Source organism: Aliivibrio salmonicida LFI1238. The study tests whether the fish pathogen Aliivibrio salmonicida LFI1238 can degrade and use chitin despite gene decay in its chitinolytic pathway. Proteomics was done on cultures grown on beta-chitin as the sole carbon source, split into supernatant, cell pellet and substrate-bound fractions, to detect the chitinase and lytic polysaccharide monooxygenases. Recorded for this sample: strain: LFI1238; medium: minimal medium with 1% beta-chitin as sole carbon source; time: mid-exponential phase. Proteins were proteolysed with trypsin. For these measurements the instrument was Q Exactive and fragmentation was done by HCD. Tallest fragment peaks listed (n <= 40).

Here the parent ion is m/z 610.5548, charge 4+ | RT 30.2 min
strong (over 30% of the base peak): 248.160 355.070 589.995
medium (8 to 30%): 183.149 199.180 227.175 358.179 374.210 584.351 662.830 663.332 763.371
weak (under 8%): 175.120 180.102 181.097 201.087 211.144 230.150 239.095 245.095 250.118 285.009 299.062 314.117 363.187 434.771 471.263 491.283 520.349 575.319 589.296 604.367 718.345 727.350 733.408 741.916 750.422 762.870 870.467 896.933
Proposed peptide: LLM[Oxidation]PLPSM[Oxidation]AEFSGYHEIKDTK (prob. 99%)
Chemical formula: C109H171N25O34S2
Monoisotopic mass: 2438.1862 Da
Cleavages seen: 14 of 20
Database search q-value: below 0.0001
Annotation:
y2: 248.160
a2: 199.180
b3: 374.210
b5: 584.351
b2: 227.175
internal-PL-CO: 183.149
y13^2 isotope: 763.371
y11^2 isotope: 663.332
internal-LM[Oxidation]P: 358.179
y11^2: 662.830
y3: 363.187
y13^2: 762.870
internal-M[Oxidation]P: 245.095
y10^2: 589.296
b4: 471.263
internal-PL: 211.144
b7-H2O: 750.422
y4: 491.283
y7: 870.467
y2-H2O: 230.150
y5: 604.367
y12-H2O^2: 718.345
y6: 733.408
internal-AE: 201.087
b5-CH4SO: 520.349
y12^2: 727.350